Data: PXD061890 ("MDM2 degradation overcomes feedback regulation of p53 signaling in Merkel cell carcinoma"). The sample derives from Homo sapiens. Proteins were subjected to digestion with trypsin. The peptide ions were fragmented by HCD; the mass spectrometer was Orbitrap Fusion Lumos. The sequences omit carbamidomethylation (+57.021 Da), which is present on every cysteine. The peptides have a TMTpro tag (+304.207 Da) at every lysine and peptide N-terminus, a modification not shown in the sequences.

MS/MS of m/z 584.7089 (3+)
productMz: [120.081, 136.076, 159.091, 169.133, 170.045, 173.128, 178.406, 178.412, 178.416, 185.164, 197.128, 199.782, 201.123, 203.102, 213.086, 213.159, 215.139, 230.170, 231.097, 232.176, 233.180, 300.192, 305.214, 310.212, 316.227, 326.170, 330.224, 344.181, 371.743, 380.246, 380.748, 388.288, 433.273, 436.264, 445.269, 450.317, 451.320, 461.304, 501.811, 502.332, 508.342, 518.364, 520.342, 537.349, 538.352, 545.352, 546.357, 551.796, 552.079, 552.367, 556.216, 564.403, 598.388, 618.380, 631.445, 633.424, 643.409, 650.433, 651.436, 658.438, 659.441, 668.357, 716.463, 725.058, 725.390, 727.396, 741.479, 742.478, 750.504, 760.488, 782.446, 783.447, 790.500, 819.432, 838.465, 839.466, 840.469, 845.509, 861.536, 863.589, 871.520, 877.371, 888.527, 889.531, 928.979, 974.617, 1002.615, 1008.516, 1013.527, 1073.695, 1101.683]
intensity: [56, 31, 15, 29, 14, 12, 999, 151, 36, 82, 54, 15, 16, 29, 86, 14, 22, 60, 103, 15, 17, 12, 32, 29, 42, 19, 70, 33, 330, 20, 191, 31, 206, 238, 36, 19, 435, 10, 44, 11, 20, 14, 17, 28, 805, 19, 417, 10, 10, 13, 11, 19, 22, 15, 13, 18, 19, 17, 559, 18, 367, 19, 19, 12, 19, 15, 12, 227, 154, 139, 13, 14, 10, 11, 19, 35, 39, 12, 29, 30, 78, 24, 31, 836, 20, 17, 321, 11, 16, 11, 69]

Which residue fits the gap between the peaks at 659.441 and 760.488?
Taking the difference yields 101.047, in agreement with threonine (T), residue mass 101.048.

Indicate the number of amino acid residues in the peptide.
It contains 10 residues.

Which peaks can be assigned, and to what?
451.320: y1 +K | 538.352: y2 +S | 651.436: y3 +I | 750.504: y4 +V | 863.589: y5 +L | 433.273: b1 +Q | 546.357: b2 +L | 659.441: b3 +I | 760.488: b4 +T | 889.531: b5 +E | 1002.615: b6 +L | 1101.683: b7 +V | 520.342: y2-H2O | 633.424: y3-H2O | 974.617: y6-H2O | 742.478: b4-H2O | 871.520: b5-H2O | 518.364: a2 | 631.445: a3 | 861.536: a5 | 1073.695: a7 | 173.128: internal IS-CO | 185.164: internal LV-CO | 197.128: internal IT-H2O | 201.123: internal IS | 203.102: internal TE-CO | 213.086: internal TE-H2O | 213.159: internal LV | 215.139: internal IT | 231.097: internal TE | 300.192: internal VIS | 326.170: internal ITE-H2O | 344.181: internal ITE | 305.214: tag ion

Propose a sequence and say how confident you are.
QLITELVISK (0.99)

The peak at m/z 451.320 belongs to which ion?
mz=451.320; ion=y1; description=the last residue (K), charge 1+

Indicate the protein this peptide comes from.
Synapsin-2 (SYN2, Q92777), residues 404 to 413.

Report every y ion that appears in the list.
y1, y2, y3, y4 and y5.